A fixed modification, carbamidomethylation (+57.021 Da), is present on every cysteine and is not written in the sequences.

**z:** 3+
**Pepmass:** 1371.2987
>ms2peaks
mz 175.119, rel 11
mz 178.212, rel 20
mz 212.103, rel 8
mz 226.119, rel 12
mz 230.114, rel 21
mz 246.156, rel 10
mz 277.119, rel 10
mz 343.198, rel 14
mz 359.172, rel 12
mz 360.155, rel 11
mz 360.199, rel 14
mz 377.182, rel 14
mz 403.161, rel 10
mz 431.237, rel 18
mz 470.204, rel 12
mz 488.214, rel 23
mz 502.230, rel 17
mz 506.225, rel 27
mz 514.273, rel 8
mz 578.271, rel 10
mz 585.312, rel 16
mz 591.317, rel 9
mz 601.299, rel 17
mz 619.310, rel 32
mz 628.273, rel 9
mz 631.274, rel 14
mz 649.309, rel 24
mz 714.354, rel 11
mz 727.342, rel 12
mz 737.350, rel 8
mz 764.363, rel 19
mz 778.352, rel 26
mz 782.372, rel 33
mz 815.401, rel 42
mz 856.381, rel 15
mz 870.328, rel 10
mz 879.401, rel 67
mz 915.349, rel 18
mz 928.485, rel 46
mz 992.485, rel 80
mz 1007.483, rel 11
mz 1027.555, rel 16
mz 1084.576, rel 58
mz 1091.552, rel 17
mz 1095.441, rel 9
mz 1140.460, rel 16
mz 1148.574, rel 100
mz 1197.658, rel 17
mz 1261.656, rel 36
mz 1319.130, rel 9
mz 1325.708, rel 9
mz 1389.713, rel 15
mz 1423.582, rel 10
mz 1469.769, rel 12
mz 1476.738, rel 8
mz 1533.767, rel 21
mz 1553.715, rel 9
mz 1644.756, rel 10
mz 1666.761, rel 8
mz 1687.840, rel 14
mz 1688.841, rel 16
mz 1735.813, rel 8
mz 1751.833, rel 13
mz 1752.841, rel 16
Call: no confident match

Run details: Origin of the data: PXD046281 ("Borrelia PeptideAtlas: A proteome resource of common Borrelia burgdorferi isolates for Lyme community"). Derived from Borreliella burgdorferi. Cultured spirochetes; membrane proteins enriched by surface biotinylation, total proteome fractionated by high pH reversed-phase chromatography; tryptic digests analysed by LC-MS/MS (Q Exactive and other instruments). Sample details: run type: fraction series; strain: B31-5A4; extract: total proteome, high pH reversed-phase fractionation; fraction: fraction 8.